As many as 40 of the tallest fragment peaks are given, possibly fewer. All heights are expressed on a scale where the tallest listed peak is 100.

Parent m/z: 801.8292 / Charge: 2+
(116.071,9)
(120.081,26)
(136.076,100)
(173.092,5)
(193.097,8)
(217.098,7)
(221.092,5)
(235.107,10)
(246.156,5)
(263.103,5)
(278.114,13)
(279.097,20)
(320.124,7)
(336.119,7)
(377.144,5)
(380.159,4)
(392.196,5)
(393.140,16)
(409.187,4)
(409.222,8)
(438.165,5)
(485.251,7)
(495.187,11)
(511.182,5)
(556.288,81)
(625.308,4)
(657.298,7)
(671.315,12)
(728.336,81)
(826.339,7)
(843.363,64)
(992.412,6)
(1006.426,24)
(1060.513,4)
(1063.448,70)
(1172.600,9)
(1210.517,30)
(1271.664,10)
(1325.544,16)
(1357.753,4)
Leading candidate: GGYDFGYDGDFYRA
Conf.: 99%
Matched intensity: 85%
Cleavages seen: 10 of 13
From protein: Collagen alpha-2(I) chain (COL1A2, P08123)
Position in protein: 1106-1119
Order not fixed by the main ion series: G1-Y3, R13-A14
Assignments:
| m/z | ion |
|---|---|
| 136.076 | Imm-Y |
| 556.288 | y4 |
| 728.336 | y6 |
| 1063.448 | y9 |
| 843.363 | y7 |
| 1210.517 | y10 |
| 120.081 | Imm-F |
| 1006.426 | y8 |
| 279.097 | internal YD |
| 1325.544 | y11 |
| 393.140 | b4 |
| 278.114 | b3 |
| 671.315 | y5 |
| 235.107 | internal DF-CO |
| 193.097 | internal GY-CO |
| 409.222 | y3 |
| 336.119 | internal GYD |
| 320.124 | internal DFG |
| 826.339 | y7-NH3 |
| 263.103 | internal DF |
| 221.092 | internal GY |
| 246.156 | y2 |
| 392.196 | y3-NH3 |

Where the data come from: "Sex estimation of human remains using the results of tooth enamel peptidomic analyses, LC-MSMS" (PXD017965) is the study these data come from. Species: Homo sapiens. Sample details: material: tooth enamel (archaeological remains). Keep in mind that nobody digested this sample with a protease before measuring it. Source instrument: Q Exactive.